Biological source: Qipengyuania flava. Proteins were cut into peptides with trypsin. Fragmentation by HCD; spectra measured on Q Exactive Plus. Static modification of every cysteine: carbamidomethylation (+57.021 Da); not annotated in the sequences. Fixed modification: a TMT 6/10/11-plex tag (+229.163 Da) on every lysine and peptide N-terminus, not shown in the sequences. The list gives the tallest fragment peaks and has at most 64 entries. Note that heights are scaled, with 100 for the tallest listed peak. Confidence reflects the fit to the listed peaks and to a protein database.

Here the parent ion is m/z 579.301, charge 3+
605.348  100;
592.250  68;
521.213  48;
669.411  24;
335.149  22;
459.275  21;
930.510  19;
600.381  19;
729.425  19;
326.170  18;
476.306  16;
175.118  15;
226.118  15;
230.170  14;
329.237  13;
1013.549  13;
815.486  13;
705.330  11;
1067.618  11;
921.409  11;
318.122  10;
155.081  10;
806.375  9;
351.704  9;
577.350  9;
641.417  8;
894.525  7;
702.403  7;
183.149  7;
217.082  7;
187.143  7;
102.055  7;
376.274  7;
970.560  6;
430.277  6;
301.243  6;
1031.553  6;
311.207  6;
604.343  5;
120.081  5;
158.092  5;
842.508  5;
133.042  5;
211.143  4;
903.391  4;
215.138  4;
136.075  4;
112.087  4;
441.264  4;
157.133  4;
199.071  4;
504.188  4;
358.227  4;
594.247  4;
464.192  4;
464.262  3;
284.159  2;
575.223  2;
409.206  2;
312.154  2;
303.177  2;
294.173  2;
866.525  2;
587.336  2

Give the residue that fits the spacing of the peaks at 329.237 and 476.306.
The gap equals 147.069 and corresponds to phenylalanine (F), which has a residue mass of 147.068.

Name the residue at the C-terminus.
It is arginine (R).

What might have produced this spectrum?
VFEPLDTLAGECR
Confidence in the match: 0.99

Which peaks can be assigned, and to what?
175.12 (y1), 335.15 (y2), 464.19 (y3), 521.21 (y4), 592.25 (y5), 705.33 (y6), 806.38 (y7), 921.41 (y8), 329.24 (b1), 476.31 (b2), 605.35 (b3), 702.40 (b4), 815.49 (b5), 930.51 (b6), 1031.55 (b7), 158.09 (y1-NH3), 318.12 (y2-NH3), 504.19 (y4-NH3), 575.22 (y5-NH3), 903.39 (y8-H2O), 587.34 (b3-H2O), 1013.55 (b7-H2O), 301.24 (a1), 577.35 (a3), 183.15 (int PL-CO), 187.14 (int TL-CO), 199.07 (int DT-H2O), 211.14 (int PL), 215.14 (int TL), 217.08 (int DT), 326.17 (int PLD), 102.06 (Imm-E), 112.09 (Imm-R-NH3), 120.08 (Imm-F), 133.04 (Imm-C(cam)), 230.17 (whole tag)
Apparently also in the isolation window: QTPIPGAIEGIAALR, 3+, precursor 579.35. Ions: 430.28 (y4), 459.28 (b2), 600.38 (y6), 669.41 (b4), 729.43 (y7), 842.51 (y8), 894.53 (b7), 970.56 (y10), 1067.62 (y11)